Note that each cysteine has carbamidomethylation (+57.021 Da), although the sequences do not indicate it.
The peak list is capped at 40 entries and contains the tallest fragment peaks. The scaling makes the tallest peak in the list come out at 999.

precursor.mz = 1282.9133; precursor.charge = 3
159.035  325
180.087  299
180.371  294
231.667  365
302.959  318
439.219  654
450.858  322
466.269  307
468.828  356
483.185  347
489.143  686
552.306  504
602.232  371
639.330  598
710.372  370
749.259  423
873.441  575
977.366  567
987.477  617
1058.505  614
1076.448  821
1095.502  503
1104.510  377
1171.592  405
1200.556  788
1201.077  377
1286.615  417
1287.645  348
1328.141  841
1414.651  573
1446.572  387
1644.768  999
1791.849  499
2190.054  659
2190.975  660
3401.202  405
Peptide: DDEEIM[+15.9949]DLVDPSAPLPDWFTEQDLANYASLYEK with an M+1 precursor (prob. 0.90)
Molecular formula: C171H249N37O62S
Theoretical neutral mass: 3844.7189 Da
Explained intensity: 65%
Bond coverage: 19 of 32
Precursor neutral mass: 3845.718 Da (M+1 peak)
Peaks accounted for: y3 at 439.22, b4 at 489.14, y4 at 552.31, b5 at 602.23, y5 at 639.33, y6 at 710.37, b6 at 749.26, y7 at 873.44, b8 at 977.37, y8 at 987.48, y9 at 1058.51, b9 at 1076.45, y18(2+) at 1095.50, y10 at 1171.59, y20(2+) at 1200.56, y11 at 1286.62, y23(2+) at 1328.14, b13 at 1446.57, y14 at 1644.77, y15 at 1791.85

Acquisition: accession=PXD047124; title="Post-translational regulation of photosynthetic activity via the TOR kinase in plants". The sample was sourced from Nicotiana benthamiana. Sample details: material: leaf; treatment: biotin labelling; time: 30 min; extract: streptavidin enrichment of biotinylated proteins. The proteins had been digested by trypsin. The peptide ions were fragmented by HCD; the mass spectrometer was Q Exactive.